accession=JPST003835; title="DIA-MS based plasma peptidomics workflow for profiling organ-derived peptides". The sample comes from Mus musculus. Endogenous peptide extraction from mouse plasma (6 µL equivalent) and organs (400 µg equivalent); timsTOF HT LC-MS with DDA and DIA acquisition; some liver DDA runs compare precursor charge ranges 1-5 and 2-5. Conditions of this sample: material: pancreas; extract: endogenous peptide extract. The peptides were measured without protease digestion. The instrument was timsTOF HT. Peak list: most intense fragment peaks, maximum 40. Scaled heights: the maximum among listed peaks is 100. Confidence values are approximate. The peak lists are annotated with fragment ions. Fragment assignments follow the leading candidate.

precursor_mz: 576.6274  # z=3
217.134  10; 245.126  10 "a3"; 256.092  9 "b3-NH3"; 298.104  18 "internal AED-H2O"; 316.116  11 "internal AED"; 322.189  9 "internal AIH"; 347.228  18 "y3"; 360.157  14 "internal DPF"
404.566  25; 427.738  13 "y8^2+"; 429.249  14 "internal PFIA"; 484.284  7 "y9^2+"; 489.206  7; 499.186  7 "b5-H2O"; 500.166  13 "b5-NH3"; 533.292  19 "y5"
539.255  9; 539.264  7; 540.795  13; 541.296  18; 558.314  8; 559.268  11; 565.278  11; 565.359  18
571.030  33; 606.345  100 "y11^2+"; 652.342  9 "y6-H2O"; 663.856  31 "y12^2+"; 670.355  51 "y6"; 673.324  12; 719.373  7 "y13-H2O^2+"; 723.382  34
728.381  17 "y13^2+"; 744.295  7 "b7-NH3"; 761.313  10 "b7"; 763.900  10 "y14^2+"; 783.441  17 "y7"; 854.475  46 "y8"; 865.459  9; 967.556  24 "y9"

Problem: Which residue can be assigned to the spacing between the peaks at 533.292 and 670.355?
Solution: The step is 137.063; histidine (H) has residue mass 137.059 and matches it.

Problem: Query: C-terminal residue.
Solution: Leucine or isoleucine (L/I).

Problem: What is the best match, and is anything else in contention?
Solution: NSAEDPFIAIHADSKL - 0.99

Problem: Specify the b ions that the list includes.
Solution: b7.

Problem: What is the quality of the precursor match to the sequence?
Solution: The error is +4.5 ppm relative to the theoretical m/z of 576.6248.